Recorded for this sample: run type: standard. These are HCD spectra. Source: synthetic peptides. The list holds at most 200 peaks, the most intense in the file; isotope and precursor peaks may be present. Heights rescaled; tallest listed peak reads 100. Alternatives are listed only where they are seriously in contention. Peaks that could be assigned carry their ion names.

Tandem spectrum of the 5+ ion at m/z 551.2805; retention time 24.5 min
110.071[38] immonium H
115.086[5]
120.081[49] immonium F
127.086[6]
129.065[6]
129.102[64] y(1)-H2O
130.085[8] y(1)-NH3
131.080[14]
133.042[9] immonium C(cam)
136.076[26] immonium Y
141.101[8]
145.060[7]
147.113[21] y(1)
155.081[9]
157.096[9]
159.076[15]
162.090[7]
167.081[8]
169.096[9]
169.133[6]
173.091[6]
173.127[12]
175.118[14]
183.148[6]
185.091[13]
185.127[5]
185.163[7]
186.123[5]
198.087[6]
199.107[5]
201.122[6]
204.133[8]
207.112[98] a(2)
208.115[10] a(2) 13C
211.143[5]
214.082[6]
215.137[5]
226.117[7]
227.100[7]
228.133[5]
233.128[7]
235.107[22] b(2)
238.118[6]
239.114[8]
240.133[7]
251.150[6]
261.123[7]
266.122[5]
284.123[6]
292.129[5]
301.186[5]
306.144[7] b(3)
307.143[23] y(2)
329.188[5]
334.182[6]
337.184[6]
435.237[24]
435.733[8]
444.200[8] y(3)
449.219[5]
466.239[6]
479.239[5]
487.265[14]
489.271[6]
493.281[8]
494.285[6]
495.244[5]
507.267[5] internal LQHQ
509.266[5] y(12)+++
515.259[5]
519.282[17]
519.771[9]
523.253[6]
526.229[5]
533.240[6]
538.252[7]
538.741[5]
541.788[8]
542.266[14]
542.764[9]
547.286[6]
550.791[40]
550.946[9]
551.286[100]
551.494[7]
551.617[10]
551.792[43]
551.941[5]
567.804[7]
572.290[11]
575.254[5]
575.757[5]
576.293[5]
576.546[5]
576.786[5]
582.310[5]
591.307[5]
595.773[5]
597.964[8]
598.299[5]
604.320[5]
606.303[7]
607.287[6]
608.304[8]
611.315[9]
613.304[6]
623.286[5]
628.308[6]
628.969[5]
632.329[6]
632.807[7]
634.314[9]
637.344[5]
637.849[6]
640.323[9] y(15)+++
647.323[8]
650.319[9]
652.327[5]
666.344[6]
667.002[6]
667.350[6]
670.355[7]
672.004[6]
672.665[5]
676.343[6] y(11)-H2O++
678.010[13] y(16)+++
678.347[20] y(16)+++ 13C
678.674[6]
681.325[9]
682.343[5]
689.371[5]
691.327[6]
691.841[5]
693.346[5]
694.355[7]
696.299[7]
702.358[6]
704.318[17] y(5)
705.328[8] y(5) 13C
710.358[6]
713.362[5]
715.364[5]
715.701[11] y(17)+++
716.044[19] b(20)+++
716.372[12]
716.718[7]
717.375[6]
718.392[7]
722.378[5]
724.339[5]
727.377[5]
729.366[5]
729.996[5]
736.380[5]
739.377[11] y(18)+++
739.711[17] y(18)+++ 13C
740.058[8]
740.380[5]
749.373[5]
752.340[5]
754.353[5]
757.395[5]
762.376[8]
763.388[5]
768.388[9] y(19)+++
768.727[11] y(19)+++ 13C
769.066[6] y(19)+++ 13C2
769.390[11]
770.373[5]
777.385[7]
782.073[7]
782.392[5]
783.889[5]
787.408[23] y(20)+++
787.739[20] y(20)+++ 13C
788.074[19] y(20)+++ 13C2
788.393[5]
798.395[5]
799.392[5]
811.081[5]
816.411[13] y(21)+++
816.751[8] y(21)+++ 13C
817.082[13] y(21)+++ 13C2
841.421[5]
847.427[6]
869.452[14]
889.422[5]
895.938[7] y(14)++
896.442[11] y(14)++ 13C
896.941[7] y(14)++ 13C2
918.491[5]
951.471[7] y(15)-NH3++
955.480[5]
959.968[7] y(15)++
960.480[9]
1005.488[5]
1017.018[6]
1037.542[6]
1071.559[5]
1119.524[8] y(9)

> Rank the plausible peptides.
1) SFASGSALLQHQRIHTGEKPYHC(+57.02)K (confident)

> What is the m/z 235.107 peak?
The peak at m/z 235.107 comes from b(2), that is, the first 2 residues (SF), charge 1+.